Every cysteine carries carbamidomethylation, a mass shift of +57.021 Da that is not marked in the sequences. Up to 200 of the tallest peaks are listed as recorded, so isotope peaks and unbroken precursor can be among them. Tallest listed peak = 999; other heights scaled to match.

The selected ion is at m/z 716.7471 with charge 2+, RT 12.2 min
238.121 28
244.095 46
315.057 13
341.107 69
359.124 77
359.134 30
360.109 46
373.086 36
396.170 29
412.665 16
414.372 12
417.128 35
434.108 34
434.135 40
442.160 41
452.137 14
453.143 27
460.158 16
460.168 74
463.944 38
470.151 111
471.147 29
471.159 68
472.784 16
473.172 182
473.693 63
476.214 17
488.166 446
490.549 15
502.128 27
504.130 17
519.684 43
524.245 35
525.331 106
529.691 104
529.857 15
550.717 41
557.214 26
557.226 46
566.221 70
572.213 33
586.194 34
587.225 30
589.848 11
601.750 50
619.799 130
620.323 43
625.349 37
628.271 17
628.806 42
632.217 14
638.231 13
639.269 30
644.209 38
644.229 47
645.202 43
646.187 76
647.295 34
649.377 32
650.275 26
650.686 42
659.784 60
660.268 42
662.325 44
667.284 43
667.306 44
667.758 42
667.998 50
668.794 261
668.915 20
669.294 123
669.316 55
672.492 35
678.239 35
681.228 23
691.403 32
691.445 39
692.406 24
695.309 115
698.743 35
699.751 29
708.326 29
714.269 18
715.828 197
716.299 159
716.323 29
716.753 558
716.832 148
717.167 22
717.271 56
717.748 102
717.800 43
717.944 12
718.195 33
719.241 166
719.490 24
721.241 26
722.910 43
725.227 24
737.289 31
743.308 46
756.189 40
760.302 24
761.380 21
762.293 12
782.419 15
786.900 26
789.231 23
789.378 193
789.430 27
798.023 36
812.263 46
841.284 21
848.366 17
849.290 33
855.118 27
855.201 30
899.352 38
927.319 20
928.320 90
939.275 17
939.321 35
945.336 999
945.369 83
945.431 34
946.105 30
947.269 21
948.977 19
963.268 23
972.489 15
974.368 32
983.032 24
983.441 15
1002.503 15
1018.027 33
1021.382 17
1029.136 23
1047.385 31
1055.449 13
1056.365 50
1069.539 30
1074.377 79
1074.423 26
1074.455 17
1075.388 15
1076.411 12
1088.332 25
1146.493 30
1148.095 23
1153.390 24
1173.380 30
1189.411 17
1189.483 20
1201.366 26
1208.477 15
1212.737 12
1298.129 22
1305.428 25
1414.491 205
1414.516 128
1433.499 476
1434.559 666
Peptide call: AGDDEPEY[Phospho]EDGR
Confidence in the match: probable, 90%
Modifications: phosphorylation on Y8
Elemental formula: C54H78N15O29P
Calculated monoisotopic mass: 1431.4827 Da
Cleavages seen: 7 of 11
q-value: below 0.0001
From protein: DNA (cytosine-5)-methyltransferase 3A (DNMT3A, Q9Y6K1)
Protein's organism: Homo sapiens
Precursor neutral mass: 1431.480 Da
Stretches of unproven order: G2-D3, P6-E7, E9-D10, G11-R12
Fragment assignments: b3 at 244.095, b4-H2O at 341.107, b4 at 359.124, GDDE internal at 417.128, a5 at 460.168, b5-H2O at 470.151, y7++ at 473.172, y4 at 476.214, b5 at 488.166, EY[Phospho]E internal at 502.128, y9-H2O++ at 586.194, y10-NH3++ at 644.209, precursor-H3PO4++ at 667.758, y11++ at 681.228, b7 at 714.269, precursor++ at 716.753, y5 at 719.241, y7-H2O at 927.319, y7-NH3 at 928.320, b8-H2O at 939.275, y7 at 945.336, y8-H2O at 1056.365, y8 at 1074.377, y8 isotope at 1075.388, y9 at 1189.411, b10 at 1201.366

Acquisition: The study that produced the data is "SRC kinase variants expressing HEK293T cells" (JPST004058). This sample is of Homo sapiens origin. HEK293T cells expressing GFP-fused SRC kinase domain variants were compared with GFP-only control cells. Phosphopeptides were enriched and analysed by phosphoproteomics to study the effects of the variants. Sample details: strain: HEK293T; material: cell lysate; extract: TiO2 phosphopeptide enrichment. For digestion, trypsin was used.